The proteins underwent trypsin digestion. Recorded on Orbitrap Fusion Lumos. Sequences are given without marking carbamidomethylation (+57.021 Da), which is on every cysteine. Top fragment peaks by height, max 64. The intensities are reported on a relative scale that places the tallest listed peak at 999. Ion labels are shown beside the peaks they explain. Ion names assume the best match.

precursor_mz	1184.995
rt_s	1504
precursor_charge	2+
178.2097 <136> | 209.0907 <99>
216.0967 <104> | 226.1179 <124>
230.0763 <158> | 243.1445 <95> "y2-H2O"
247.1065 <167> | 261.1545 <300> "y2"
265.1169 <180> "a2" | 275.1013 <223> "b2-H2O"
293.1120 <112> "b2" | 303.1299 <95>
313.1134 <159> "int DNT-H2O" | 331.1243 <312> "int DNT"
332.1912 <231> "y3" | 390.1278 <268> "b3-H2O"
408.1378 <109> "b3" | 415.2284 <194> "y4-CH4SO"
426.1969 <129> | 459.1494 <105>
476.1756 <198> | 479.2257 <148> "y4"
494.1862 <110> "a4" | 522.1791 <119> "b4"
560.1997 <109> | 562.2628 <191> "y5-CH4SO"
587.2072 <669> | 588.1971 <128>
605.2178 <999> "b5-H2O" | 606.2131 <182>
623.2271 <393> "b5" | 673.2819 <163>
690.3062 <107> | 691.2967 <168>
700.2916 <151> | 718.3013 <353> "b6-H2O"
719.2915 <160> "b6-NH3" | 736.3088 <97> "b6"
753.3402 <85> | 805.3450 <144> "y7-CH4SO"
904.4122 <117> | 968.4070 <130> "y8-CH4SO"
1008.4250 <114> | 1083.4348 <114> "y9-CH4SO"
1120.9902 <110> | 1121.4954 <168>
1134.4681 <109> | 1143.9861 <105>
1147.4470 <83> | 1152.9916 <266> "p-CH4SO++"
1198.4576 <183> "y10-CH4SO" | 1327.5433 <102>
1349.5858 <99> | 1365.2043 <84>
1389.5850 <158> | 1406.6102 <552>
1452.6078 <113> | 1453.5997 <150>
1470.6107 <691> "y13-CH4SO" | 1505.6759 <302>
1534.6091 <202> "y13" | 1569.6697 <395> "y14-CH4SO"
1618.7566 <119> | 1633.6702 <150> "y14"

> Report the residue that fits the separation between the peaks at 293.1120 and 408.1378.
Measured gap 115.0258 versus residue mass 115.0269: a match to aspartate (D).

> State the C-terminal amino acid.
Lysine (K)

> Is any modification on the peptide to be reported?
Yes, the following: oxidation on M16 and oxidation on M17.

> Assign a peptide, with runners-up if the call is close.
1. EYDNTIVGSKDDYNEM[Oxidation]M[Oxidation]ANK - confident, 99%

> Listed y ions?
y2, y3, y4, y13 and y14.

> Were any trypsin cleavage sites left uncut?
1 left uncut: after K10.